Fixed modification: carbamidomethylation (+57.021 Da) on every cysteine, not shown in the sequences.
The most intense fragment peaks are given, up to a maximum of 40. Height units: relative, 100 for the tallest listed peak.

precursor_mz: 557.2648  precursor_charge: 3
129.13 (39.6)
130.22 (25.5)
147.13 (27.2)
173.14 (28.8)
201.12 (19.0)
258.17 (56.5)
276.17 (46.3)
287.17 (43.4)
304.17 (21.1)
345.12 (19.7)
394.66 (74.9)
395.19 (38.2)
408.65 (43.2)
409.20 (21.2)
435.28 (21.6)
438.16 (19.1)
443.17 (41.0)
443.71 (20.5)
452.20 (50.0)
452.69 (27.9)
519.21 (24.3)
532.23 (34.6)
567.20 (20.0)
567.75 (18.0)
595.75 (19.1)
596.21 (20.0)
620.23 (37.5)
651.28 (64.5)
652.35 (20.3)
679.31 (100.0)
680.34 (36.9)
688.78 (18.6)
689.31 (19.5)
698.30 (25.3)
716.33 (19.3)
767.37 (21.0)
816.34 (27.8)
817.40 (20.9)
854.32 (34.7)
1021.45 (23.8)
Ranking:
1. FRPMFHSFTGADEK | 99%
Elemental formula: C76H108N20O21S
Theoretical neutral mass: 1668.7719 Da
Error: +0.4 ppm
Share of listed intensity explained: 58%
Bond coverage: 10 of 13
Order taken from the database: F1-R2, G10-D12
Ions assigned:
- y1-H2O, 129.13
- y1, 147.13
- b3++, 201.12
- y2, 276.17
- b2, 304.17
- b6++, 408.65
- b7-H2O++, 443.17
- b7++, 452.20
- y5, 519.21
- b4, 532.23
- b9-H2O++, 567.20
- b10-H2O++, 595.75
- y6, 620.23
- a5, 651.28
- b5, 679.31
- b5 isotope, 680.34
- b12-H2O++, 688.78
- b12++, 698.30
- y7, 767.37
- b6, 816.34
- y8, 854.32

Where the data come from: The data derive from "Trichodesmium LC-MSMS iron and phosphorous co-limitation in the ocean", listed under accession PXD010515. The sample comes from Trichodesmium erythraeum IMS101. The sample: strain: IMS101. Cleaved with trypsin. Instrument used: Orbitrap Fusion. Fragment masses are of low resolution, good to about 0.5 m/z.